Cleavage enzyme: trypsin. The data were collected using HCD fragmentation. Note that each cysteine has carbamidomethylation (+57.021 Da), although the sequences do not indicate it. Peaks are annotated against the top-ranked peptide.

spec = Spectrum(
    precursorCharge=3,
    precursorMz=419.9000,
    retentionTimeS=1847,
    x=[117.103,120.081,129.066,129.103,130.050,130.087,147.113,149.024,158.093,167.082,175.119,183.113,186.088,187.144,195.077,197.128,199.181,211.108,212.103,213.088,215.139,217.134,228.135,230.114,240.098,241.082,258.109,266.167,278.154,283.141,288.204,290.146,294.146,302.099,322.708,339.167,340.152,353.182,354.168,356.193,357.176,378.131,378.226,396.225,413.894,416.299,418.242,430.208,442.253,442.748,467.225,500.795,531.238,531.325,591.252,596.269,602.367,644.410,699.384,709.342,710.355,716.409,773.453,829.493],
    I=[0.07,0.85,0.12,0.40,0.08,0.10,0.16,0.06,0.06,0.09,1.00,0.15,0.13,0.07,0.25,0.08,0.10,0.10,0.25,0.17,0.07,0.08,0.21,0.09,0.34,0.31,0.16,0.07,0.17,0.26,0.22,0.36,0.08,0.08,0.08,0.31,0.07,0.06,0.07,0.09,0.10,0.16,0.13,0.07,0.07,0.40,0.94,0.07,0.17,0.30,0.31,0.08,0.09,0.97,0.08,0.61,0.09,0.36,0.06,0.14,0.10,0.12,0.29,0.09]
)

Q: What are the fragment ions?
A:
158.093  y1-NH3
175.119  y1
228.135  int VQ
230.114  a2
240.098  b2-H2O
241.082  b2-NH3
258.109  b2
266.167  y4²⁺
290.146  y2
322.708  y5²⁺
339.167  b3-H2O
340.152  b3-NH3
357.176  b3
378.226  y6-H2O²⁺
413.894  parent-H2O³⁺
418.242  y3
442.253  y7-H2O²⁺
442.748  y7-NH3²⁺
467.225  b4-H2O
500.795  y8²⁺
531.325  y4
596.269  b5-H2O
644.410  y5
773.453  y6

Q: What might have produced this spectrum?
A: QEVQELLKDR (high, 99%)

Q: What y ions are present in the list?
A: y1, y2, y3, y4, y5, y6 and y8.